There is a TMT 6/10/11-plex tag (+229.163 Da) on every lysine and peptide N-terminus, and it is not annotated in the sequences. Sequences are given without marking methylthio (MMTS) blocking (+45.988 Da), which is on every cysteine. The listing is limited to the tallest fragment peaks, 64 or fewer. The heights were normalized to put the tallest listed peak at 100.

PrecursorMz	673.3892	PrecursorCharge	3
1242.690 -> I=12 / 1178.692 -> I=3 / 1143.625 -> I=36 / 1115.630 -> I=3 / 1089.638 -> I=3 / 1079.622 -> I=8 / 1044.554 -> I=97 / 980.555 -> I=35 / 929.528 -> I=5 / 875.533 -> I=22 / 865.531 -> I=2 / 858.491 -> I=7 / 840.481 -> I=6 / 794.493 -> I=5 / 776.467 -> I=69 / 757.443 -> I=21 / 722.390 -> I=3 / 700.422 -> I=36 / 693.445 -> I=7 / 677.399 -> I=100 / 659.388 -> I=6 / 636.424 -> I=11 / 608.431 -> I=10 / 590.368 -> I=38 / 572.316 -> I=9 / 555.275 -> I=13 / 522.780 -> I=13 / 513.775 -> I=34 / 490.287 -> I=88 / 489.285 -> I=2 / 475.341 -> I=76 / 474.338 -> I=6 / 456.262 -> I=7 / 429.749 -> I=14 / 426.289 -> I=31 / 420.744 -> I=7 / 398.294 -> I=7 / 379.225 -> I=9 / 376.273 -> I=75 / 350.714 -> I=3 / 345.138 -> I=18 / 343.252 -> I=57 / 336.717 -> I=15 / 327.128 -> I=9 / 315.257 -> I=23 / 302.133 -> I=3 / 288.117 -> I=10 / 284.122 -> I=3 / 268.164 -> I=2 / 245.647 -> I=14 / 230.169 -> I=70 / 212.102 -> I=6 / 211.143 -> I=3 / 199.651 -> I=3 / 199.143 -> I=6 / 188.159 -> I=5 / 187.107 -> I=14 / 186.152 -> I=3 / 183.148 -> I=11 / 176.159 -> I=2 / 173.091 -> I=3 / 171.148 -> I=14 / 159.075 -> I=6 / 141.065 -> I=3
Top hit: LM[Oxidation]PLGTADVVVSDVK (confidence 99%)
Theoretical neutral mass: 2017.1535 Da
Cleavages seen: 13 of 14
Observed mass: 2017.146 Da
Assignments:
y4: 677.399
b8: 1044.554
b2: 490.287
y2: 475.341
y1: 376.273
whole tag: 230.169
y5: 776.467
b1: 343.252
y3: 590.368
b4: 700.422
b9: 1143.625
b8-CH4SO: 980.555
b2-CH4SO: 426.289
a1: 315.257
y6: 875.533
b5: 757.443
internal GTAD: 345.138
internal VV-CO: 171.148
internal VS: 187.107
internal PLGTAD: 555.275
b10: 1242.690
b4-CH4SO: 636.424
internal PL-CO: 183.148
internal TAD: 288.117
b9-CH4SO: 1079.622
b6: 858.491
b5-CH4SO: 693.445
y4-H2O: 659.388
b6-H2O: 840.481
internal VV: 199.143
internal GT: 159.075
b6-CH4SO: 794.493
b7: 929.528
b10-CH4SO: 1178.692
internal TA: 173.091
internal GT-H2O: 141.065
internal VSD: 302.133
internal VSD-H2O: 284.122
internal PL: 211.143
a9: 1115.630
y8: 1089.638
b7-CH4SO: 865.531
internal PLG: 268.164

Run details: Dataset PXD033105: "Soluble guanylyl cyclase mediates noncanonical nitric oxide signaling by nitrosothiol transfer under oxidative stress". Species in the dataset: Mus musculus and Rattus norvegicus. Digest: trypsin. The mass spectrometer used for acquisition was Q Exactive HF.